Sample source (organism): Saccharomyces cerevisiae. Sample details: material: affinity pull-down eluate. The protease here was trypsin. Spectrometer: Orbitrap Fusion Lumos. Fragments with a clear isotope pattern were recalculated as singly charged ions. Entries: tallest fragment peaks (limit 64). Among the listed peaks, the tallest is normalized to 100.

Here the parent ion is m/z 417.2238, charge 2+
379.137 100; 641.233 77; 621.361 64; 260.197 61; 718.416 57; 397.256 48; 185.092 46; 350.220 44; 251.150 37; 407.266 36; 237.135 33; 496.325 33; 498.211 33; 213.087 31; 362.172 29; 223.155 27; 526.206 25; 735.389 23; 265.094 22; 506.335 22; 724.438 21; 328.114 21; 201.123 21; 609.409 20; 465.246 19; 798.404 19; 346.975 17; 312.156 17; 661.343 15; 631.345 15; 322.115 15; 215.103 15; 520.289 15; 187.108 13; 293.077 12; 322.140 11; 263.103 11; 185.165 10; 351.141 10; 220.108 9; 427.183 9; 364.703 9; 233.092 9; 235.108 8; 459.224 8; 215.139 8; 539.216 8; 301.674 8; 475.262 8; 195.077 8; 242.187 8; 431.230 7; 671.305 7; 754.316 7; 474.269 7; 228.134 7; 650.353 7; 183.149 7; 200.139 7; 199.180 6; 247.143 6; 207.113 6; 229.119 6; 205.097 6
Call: DPDVFLK [99%]
Modified residues: none | Calculated monoisotopic mass: 832.4331 Da | Precursor error: -0.0 ppm | Share of listed intensity explained: 32% | Cleavages seen: 5 of 6 | Protein: Transcription elongation factor SPT6 (SPT6, P23615) | Residues: 637-643 | Species: Saccharomyces cerevisiae | Order taken from the database: L6-K7
Annotated peaks:
379.137 100 (?); 641.233 77 (?); 621.361 64 (y5+); 260.197 61 (y2+); 718.416 57 (y6+); 397.256 48 (?); 185.092 46 (a2+); 350.220 44 (?); 251.150 37 (?); 407.266 36 (y3+); 237.135 33 (?); 496.325 33 (?); 498.211 33 (?); 213.087 31 (b2+); 362.172 29 (internal-DVF); 223.155 27 (?); 526.206 25 (?); 735.389 23 (?); 265.094 22 (?); 506.335 22 (y4+); 724.438 21 (?); 328.114 21 (b3+); 201.123 21 (?); 609.409 20 (?); 465.246 19 (?); 798.404 19 (?); 346.975 17 (?); 312.156 17 (internal-PDV); 661.343 15 (?); 631.345 15 (?); 322.115 15 (?); 215.103 15 (?); 520.289 15 (?); 187.108 13 (?); 293.077 12 (?); 322.140 11 (?); 263.103 11 (?); 185.165 10 (?); 351.141 10 (?); 220.108 9 (?); 427.183 9 (b4+); 364.703 9 (?); 233.092 9 (?); 235.108 8 (?); 459.224 8 (internal-PDVF); 215.139 8 (?); 539.216 8 (?); 301.674 8 (?); 475.262 8 (internal-DVFL); 195.077 8 (b2-H2O+); 242.187 8 (y2-H2O+); 431.230 7 (?); 671.305 7 (?); 754.316 7 (?); 474.269 7 (?); 228.134 7 (?); 650.353 7 (?); 183.149 7 (?); 200.139 7 (?); 199.180 6 (?); 247.143 6 (?); 207.113 6 (?); 229.119 6 (?); 205.097 6 (?)